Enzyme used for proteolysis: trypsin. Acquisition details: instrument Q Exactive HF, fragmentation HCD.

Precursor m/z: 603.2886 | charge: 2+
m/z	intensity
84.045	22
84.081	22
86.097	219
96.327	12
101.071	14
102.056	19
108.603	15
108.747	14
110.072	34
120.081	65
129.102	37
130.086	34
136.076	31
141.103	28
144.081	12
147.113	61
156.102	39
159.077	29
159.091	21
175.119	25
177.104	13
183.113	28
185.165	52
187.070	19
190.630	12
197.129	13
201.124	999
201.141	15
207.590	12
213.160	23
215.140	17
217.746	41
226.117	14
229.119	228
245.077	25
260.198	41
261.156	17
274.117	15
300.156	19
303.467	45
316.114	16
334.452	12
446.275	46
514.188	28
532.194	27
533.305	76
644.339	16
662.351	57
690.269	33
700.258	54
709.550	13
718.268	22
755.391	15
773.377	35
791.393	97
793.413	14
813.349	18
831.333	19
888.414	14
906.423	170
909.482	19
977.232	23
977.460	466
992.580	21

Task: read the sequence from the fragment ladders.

The precursor has m/z 603.2886 and charge 2+, which gives a neutral mass of 1204.563 Da.

y-ion series, C-terminus onward, starting at 19.018 (water plus a proton):
y1 147.113: +128.095 = K
y2 260.198: +113.085 = L/I
y3 446.275: +186.077 = W
y4 533.305: +87.030 = S
y5 662.351: +129.046 = E
y6 791.393: +129.042 = E
y7 906.423: +115.030 = D
y8 977.460: +71.037 = A
What is left from the last y ion to MH+: 228.11 = a gap that could be D + L/I, or E + V, or M + P

Beginning at a proton (1.007), read the b ions from the N-terminus:
b2 229.119: +228.112 = a gap that could be D + L/I, or E + V, or M + P
b3 300.156: +71.037 = A

Result: (228.112 Da)ADEESWLK, incomplete where a mass is shown. Read L as L or I.

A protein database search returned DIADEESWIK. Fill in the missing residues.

228.112: DI, 228.111 by calculation
Whole peptide: calculated 1204.561 Da, measured 1204.563.

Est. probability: 99%
Fragment ions: y1 at 147.113; y2 at 260.198; y3 at 446.275; y4 at 533.305; y5 at 662.351; y6 at 791.393; y7 at 906.423; y8 at 977.460; b2 at 229.119; b3 at 300.156; y1-H2O at 129.102; y1-NH3 at 130.086; y5-H2O at 644.339; y6-H2O at 773.377; y7-H2O at 888.414; a2 at 201.124; AD-CO internal at 159.077; AD internal at 187.070; DE internal at 245.077; SW internal at 274.117; ADE internal at 316.114; imm E-H2O at 84.045; imm K-NH3 at 84.081; imm L/I at 86.097; imm E at 102.056; imm W at 159.091